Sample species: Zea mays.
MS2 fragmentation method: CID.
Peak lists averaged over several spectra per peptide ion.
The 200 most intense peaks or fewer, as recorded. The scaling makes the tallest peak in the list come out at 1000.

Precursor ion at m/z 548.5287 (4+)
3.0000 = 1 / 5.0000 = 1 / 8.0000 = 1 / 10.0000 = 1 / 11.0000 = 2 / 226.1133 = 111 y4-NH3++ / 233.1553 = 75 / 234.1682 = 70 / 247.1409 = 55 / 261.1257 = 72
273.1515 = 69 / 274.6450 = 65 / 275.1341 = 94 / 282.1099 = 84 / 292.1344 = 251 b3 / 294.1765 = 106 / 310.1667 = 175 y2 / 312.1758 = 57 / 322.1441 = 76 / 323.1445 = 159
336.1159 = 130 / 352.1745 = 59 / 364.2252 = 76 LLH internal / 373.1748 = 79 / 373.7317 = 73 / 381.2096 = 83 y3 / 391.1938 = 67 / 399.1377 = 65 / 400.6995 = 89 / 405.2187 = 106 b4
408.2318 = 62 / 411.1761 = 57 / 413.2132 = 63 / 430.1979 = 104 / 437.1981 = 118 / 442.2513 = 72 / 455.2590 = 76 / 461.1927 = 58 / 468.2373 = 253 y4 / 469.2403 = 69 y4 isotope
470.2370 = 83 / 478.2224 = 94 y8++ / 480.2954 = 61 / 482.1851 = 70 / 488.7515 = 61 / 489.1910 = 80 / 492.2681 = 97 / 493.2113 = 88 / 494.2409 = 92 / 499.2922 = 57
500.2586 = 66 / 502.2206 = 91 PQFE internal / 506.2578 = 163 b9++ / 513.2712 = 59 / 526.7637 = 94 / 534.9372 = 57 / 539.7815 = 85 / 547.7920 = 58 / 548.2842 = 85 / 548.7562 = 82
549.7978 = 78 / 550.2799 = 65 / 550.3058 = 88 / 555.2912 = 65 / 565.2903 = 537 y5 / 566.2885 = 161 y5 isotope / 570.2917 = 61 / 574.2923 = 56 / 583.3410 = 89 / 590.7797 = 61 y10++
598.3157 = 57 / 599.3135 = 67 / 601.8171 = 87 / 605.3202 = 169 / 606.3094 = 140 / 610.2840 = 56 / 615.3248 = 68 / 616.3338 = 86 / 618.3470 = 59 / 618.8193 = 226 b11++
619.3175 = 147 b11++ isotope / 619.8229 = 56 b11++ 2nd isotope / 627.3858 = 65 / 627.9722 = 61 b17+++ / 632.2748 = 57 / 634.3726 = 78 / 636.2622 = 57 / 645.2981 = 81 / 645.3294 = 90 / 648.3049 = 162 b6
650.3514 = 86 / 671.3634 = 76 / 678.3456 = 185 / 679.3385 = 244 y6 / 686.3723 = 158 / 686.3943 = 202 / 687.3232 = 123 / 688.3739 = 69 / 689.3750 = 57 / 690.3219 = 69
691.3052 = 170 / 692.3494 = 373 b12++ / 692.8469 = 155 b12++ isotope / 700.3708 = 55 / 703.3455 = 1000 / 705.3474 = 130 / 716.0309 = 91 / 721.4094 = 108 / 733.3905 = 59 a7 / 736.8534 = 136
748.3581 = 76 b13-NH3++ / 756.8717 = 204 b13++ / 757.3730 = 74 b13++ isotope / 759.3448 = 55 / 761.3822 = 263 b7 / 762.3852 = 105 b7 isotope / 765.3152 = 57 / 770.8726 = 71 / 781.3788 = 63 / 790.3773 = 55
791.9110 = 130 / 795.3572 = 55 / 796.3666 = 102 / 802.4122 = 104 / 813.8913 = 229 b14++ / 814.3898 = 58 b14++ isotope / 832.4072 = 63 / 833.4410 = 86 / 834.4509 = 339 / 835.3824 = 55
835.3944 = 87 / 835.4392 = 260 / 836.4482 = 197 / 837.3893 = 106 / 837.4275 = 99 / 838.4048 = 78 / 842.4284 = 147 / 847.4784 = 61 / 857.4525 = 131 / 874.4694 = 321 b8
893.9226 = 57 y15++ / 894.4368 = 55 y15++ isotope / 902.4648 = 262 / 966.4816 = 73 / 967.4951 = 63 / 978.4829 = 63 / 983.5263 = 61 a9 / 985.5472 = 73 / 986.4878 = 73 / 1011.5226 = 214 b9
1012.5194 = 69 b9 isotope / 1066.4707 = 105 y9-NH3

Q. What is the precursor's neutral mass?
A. It comes to 2190.086 Da, via (m/z − 1.00728) × 4.

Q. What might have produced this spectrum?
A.
- PGHLDQLLHPQFENPSAYK - 99%